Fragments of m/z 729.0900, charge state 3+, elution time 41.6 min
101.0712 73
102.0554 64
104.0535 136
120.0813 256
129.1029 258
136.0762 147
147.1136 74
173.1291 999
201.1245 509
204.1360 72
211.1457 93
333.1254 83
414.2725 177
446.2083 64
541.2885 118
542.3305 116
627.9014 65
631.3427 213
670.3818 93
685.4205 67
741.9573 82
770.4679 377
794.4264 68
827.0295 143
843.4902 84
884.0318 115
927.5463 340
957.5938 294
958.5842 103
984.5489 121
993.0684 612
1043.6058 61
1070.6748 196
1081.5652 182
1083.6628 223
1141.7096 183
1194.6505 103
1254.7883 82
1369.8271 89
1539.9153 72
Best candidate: TVMSNLGLDLALGQSGIRVLK
Chance of being right: 0.99
Chemical formula: C95H169N27O29S
Theoretical neutral mass: 2184.2300 Da
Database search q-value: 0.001
Protein: Phosphoglucosamine mutase (glmM, A0A1M6E4G1)
Cleavage: one end was not made by the enzyme
Peaks accounted for: 173.1291: a2 | 993.0684: y19²⁺ | 201.1245: b2 | 770.4679: y15²⁺ | 927.5463: y18²⁺ | 957.5938: y9 | 129.1029: y1-H2O | 1070.6748: y10 | 1141.7096: y11 | 104.0535: immonium M | 984.5489: y19-NH3²⁺ | 884.0318: y17²⁺ | 1369.8271: y13 | 333.1254: internal MSN | 741.9573: y14²⁺ | 1254.7883: y12 | 147.1136: y1 | 101.0712: immonium Q | 1539.9153: y15 | 685.4205: y13²⁺ | 627.9014: y12²⁺ | 446.2083: internal MSNL

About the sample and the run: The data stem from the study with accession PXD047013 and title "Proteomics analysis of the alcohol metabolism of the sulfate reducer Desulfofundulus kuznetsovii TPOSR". The sample originates from Desulfofundulus sp. TPOSR. Cell pellets sonicated in Tris-HCl, reduced (DTT), denatured (urea), alkylated (acrylamide), protein aggregation capture on magnetic beads, trypsin digestion, C8 cleanup; nanoLC C18 50 min gradient, Orbitrap Exploris 480 MS/MS, label-free quantification. The sample: strain: TPOSR (DSM 110707); genome: GCF_011393055.1; material: cells; treatment: lactate (20 mM) as electron donor; time: mid-exponential phase. Cleaved with trypsin. Acquisition: HCD on Orbitrap Exploris 480.